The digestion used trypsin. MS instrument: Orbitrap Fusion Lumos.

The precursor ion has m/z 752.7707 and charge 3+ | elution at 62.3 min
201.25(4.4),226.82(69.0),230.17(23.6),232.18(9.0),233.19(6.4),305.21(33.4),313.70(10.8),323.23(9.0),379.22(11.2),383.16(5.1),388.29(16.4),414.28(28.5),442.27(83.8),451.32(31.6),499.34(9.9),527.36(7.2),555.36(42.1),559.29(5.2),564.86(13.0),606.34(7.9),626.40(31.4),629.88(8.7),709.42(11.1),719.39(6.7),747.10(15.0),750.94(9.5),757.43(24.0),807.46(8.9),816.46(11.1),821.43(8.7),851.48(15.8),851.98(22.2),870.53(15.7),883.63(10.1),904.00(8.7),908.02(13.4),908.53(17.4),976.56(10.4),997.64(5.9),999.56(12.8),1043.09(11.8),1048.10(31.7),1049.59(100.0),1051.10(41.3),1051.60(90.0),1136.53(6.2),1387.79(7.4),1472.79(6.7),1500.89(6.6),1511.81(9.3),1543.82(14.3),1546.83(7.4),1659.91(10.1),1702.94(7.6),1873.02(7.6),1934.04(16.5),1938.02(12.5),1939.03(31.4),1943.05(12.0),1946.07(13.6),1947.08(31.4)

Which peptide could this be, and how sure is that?
- (tmtpro)-HIAMLEEMNK(tmtpro)K(tmtpro) [99%]

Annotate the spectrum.
mz,ion
442.27,b1+
555.36,b2+
305.21,tag ion
451.32,y1+
626.40,b3+
414.28,a1+
757.43,b4+
851.98,y9++ iso1
908.53,y10++ iso1
851.48,y9++
870.53,b5+
747.10,precursor-NH3+++
908.02,y10++
564.86,y4++
999.56,b6+
379.22,b4++
313.70,b3++
499.34,y3++
527.36,a2+

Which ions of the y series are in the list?
y1, y3, y4, y9 and y10.